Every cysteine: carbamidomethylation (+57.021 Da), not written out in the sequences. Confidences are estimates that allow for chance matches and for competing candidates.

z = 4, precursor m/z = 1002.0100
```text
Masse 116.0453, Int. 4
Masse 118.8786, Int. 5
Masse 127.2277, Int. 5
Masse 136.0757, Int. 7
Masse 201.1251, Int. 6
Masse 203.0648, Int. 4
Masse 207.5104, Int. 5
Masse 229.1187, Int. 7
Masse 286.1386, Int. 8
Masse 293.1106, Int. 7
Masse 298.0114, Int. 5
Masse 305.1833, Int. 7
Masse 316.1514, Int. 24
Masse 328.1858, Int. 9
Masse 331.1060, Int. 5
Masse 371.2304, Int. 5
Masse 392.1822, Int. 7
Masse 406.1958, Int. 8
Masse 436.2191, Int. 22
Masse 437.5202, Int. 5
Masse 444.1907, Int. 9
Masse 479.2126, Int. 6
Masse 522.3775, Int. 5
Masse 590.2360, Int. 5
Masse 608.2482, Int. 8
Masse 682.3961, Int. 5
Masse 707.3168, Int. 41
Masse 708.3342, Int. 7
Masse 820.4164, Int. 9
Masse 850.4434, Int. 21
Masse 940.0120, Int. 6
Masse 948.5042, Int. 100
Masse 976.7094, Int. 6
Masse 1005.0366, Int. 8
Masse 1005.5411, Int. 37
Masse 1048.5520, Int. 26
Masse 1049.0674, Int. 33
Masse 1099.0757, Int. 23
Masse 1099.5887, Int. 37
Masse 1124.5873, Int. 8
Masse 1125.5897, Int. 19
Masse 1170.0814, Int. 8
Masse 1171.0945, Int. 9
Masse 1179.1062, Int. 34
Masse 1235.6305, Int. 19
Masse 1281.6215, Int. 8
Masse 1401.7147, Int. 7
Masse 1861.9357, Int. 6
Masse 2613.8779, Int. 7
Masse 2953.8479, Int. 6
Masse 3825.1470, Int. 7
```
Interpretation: SDLYEVIQSTLDGLLCTSLPVWLENHTALTVVMASK with an M+1 precursor
How sure: tentative, 45%
Not ruled out: SDLYEVIQ[+0.9840]STLDGLLCTSLPVWLENHTALTVVMASK (tentative, 40%)
The 1 Da shift has two readings: isotope or deamidation.
Measured neutral mass: 4004.011 Da (M+1 peak)
Annotation for the first candidate: 136.0757 [immonium Y], 203.0648 [b2+], 229.1187 [int. DL], 286.1386 [int. LDG], 293.1106 [int. YE], 305.1833 [y3+], 316.1514 [b3+], 406.1958 [int. LYE], 436.2191 [y4+], 479.2126 [b4+], 590.2360 [b5-H2O+], 608.2482 [b5+], 707.3168 [b6+], 820.4164 [b7+], 850.4434 [y15++], 948.5042 [y17++], 1005.0366 [y18++], 1005.5411 [y18++ 13C], 1048.5520 [y19++], 1099.0757 [y20++], 1170.0814 [y21-H2O++], 1179.1062 [y21++], 1235.6305 [y22++]

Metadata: The analysed material came from Homo sapiens. Conditions of this sample: material: prostate tissue, FFPE radical prostatectomy; method: Super-SILAC spike-in standard, Q Exactive; extract: whole cell protein extract, FASP digest, SAX fractionation. Proteolytic enzyme: trypsin. The peptide ions were fragmented by HCD.